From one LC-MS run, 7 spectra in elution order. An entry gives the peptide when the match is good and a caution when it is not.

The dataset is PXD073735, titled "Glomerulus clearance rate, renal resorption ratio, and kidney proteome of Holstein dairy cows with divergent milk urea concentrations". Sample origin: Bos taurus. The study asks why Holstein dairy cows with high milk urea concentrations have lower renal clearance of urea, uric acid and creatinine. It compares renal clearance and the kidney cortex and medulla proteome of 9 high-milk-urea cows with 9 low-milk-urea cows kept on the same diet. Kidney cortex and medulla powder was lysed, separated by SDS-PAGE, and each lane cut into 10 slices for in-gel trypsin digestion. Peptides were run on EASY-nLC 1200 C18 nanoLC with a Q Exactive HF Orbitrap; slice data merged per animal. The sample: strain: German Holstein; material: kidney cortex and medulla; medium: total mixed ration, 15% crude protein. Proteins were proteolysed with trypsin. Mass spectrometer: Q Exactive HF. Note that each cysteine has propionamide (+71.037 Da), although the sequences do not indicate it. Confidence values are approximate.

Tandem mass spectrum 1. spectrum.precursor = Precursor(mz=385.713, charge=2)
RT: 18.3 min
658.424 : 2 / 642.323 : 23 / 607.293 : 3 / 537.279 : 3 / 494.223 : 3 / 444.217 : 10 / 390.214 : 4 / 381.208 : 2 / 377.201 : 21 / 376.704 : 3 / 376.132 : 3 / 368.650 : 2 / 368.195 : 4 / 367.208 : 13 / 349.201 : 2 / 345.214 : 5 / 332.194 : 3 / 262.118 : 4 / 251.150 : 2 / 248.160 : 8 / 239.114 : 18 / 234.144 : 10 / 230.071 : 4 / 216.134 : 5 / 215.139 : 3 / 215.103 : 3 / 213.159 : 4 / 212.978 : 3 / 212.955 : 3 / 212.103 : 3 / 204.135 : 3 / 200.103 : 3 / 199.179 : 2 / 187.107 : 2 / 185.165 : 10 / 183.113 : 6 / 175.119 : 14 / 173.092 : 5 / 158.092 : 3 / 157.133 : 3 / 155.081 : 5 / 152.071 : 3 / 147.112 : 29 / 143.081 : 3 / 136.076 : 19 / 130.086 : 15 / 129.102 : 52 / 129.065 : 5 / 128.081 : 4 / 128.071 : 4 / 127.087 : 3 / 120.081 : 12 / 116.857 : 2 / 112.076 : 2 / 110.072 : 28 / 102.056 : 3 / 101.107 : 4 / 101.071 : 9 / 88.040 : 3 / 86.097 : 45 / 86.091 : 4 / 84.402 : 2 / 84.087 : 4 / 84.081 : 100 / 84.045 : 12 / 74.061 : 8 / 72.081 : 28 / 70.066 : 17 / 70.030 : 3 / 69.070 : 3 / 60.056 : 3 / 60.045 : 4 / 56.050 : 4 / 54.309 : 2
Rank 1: KGGFFSK
Reliability: speculative
Observed mass: 769.411 Da
Peaks accounted for:
* 147.112 = y1+
* 234.144 = y2+
* 381.208 = y3+
* 642.323 = y6+
* 390.214 = b4+
* 537.279 = b5+
* 129.102 = y1-H2O+
* 130.086 = y1-NH3+
* 216.134 = y2-H2O+
* 101.107 = a1+
* 376.704 = p-H2O++
* 377.201 = p-NH3++
* 60.045 = S immonium
* 84.081 = K-NH3 immonium
* 120.081 = F immonium

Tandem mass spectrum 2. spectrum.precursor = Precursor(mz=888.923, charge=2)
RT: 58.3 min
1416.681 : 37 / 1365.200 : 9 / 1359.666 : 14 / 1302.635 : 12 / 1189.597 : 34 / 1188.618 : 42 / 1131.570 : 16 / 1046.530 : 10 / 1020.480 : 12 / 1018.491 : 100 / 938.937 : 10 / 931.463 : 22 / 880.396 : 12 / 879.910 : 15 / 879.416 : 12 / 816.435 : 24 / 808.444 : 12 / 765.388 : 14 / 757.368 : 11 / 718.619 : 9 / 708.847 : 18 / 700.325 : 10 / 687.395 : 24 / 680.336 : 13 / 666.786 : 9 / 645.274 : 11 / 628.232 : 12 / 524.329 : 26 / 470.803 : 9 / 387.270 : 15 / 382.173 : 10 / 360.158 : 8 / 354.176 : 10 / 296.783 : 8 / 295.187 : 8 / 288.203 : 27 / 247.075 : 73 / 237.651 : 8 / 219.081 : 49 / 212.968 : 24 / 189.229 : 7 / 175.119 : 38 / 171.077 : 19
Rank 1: no confident match
Observed mass: 1775.831 Da

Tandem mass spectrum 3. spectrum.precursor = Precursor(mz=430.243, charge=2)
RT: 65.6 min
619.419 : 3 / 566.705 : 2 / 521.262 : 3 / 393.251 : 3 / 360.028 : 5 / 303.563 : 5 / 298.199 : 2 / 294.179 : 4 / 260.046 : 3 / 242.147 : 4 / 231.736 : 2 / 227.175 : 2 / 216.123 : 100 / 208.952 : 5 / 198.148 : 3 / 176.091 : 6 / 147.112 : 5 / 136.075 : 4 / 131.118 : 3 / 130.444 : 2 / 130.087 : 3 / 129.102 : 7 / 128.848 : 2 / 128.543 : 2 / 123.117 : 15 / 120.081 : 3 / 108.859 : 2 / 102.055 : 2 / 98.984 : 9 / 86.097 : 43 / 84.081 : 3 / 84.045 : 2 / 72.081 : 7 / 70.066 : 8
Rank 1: unassigned
Observed mass: 858.471 Da

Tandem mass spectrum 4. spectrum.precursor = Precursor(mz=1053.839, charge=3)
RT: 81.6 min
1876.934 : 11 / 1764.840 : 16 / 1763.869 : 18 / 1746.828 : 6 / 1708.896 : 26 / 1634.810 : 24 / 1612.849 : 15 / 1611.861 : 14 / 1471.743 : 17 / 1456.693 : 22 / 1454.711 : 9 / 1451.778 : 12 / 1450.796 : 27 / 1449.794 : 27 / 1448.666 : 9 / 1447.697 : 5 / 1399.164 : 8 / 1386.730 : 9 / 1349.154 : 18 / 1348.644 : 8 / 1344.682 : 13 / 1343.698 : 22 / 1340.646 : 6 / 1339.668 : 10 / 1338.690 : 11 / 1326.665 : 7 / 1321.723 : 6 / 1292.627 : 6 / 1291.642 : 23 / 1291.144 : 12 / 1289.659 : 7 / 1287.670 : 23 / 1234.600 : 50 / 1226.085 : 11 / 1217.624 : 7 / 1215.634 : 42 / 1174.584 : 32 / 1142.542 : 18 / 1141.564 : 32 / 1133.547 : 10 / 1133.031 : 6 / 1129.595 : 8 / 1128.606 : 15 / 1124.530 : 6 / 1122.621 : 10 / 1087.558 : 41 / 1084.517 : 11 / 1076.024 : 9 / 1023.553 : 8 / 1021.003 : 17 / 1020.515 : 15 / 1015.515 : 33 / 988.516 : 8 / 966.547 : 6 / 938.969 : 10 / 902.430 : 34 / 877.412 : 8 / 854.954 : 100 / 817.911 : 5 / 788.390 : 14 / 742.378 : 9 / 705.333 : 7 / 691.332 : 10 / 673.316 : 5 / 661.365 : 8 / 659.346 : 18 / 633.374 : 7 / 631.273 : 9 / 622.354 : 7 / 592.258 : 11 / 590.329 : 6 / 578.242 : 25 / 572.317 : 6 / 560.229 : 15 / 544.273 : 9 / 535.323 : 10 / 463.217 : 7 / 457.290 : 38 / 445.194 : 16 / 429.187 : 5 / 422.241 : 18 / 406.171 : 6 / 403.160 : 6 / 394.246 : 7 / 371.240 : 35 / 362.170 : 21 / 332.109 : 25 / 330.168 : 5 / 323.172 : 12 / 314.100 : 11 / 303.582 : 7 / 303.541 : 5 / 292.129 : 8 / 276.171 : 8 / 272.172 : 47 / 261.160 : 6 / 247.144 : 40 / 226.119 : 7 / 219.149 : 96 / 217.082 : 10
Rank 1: not identified
Observed mass: 3158.495 Da

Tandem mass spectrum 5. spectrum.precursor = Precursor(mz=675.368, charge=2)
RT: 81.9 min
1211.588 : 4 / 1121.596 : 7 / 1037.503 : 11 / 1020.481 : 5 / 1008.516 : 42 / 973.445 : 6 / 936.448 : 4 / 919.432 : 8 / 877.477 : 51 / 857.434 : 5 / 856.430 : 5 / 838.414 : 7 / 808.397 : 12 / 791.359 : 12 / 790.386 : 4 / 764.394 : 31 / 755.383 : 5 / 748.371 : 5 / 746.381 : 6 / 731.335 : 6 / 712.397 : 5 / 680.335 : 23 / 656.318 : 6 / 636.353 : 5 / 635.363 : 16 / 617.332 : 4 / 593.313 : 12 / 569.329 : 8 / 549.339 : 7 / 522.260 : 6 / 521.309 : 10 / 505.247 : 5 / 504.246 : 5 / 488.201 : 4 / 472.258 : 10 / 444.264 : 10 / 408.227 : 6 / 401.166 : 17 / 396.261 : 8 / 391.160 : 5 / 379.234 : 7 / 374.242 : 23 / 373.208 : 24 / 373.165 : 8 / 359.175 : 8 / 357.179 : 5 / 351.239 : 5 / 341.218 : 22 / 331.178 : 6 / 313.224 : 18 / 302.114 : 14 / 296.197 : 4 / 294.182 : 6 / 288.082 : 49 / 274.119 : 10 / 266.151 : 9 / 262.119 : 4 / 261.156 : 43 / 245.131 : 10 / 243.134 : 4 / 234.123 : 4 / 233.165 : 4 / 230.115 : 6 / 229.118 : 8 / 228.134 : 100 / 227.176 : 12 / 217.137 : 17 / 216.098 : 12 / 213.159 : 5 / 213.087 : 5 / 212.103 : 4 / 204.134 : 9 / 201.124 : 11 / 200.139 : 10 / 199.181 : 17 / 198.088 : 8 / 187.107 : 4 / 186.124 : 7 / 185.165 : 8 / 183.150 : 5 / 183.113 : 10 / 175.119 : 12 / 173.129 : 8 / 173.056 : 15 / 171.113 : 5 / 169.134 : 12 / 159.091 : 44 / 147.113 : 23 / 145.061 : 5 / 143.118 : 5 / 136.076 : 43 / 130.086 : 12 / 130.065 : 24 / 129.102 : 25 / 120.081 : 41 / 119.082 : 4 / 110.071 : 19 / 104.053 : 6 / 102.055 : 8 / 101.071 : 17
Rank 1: unknown
Observed mass: 1348.721 Da
Some peaks fit a peptide that may have been co-isolated: GGLLMLENFIGGK (2+, m/z 674.87): y1+ 147.113, y2+ 204.134, b3+ 228.134, y3+ 261.156, b4+ 341.218, y4+ 374.242, b5+ 472.258, y5+ 521.309, y7+ 764.394, y8+ 877.477, y9+ 1008.516, y10+ 1121.596

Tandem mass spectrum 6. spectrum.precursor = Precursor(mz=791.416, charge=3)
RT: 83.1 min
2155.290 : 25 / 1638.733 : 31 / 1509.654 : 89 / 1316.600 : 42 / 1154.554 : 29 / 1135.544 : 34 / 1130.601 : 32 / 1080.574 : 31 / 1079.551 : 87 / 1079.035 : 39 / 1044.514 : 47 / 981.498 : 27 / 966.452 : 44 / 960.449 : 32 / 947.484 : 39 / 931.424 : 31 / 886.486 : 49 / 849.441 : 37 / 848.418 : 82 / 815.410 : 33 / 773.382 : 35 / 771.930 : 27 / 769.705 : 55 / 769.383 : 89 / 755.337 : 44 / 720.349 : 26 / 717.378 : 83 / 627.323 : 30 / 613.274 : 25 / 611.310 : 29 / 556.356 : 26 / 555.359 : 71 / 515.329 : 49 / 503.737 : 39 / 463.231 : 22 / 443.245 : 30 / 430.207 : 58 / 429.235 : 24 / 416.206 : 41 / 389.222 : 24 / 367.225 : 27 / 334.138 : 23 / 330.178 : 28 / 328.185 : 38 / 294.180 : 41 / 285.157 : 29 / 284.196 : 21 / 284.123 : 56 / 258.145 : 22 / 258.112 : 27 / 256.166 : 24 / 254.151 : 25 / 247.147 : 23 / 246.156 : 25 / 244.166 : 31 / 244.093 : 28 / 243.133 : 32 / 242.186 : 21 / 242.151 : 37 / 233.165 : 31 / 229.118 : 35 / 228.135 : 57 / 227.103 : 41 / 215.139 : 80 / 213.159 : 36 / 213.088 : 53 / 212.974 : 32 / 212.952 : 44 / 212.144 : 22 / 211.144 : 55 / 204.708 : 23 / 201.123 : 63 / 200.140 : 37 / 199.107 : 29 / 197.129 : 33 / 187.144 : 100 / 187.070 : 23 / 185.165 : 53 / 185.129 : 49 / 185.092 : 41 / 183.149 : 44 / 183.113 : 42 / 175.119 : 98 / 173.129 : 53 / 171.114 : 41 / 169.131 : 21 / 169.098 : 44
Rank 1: no confident match
Observed mass: 2371.226 Da

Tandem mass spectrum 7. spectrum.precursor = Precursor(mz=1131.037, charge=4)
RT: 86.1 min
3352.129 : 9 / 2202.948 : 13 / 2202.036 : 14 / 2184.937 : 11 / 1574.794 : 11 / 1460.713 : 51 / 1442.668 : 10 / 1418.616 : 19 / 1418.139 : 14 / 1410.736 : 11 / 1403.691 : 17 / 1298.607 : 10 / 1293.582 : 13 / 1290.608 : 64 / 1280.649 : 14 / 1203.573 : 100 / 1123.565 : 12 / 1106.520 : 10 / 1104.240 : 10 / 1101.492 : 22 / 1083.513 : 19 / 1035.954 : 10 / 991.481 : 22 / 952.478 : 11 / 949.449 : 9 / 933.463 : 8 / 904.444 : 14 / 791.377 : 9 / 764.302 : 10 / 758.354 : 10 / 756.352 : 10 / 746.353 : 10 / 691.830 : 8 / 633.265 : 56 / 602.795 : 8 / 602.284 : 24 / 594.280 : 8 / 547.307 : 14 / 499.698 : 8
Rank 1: not identified
Observed mass: 4520.119 Da